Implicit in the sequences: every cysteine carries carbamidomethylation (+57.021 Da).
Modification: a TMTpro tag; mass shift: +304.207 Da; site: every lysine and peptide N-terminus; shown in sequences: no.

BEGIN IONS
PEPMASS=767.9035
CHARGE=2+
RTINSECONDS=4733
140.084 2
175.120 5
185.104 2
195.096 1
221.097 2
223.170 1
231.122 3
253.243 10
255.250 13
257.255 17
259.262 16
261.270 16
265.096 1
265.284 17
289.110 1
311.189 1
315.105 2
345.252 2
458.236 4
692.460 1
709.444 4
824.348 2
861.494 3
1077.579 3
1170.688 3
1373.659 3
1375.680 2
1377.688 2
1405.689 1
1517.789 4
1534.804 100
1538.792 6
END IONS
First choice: SLLNETDGEPR, good, 90%
Theoretical neutral mass: 1533.7959 Da; Share of listed intensity explained: 46%; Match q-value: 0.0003
Peak labels: 175.120 is y1+; 458.236 is y4+; 861.494 is b5+; 1077.579 is b7+; 1534.804 is prec+

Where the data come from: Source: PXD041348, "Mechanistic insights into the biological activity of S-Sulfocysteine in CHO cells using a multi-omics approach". Taxon: Cricetulus griseus. Sample conditions: run type: fraction series; strain: CHO-K1 GS; material: cells; extract: tryptic peptides, high pH reversed-phase fraction; fraction: fraction 1. The sample was digested using trypsin. Data were collected on timsTOF Pro.